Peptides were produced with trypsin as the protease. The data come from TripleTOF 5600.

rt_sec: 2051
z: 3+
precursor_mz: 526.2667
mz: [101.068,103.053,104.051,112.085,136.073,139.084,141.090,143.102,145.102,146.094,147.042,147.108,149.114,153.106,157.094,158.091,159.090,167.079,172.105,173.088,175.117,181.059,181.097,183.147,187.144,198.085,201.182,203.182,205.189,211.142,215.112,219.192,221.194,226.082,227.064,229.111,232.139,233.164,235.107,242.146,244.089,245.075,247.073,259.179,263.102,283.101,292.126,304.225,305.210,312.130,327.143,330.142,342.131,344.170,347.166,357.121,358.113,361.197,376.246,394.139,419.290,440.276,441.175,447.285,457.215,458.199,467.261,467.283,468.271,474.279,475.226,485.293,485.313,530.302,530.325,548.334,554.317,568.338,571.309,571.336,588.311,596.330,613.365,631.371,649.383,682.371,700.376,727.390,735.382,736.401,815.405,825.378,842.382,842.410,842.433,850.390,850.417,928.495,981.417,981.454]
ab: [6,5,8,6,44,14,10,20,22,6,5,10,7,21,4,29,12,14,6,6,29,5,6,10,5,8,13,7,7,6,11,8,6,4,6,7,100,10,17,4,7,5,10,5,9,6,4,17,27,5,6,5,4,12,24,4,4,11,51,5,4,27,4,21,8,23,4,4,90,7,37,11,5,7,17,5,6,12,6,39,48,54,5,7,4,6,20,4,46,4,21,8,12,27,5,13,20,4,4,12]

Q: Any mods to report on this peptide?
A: Yes - an iTRAQ 8-plex tag on the N-terminus.

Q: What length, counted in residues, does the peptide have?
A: Peptide length = 10 residues.

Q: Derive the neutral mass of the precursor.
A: The value is 1575.778 Da, the product of (m/z − 1.00728) and 3.

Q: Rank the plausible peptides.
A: (+304.21)-YQMDFLQDGR
Conf.: very likely
Alternative assignments: none

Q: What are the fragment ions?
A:
* 232.139 = y2
* 468.271 = b1
* 596.330 = b2
* 588.311 = y5
* 735.382 = y6
* 136.073 = immonium Y
* 475.226 = y4
* 175.117 = y1
* 158.091 = y1-NH3
* 842.410 = b4
* 440.276 = a1
* 347.166 = y3
* 458.199 = y4-NH3
* 850.417 = y7
* 235.107 = internal DF-CO
* 981.454 = y8
* 568.338 = a2
* 215.112 = y2-NH3
* 247.073 = internal MD
* 263.102 = internal DF
* 104.051 = immonium M
* 457.215 = y4-H2O
* 825.378 = b4-NH3
* 229.111 = y4-H2O(2+)
* 112.085 = immonium R-NH3
* 330.142 = y3-NH3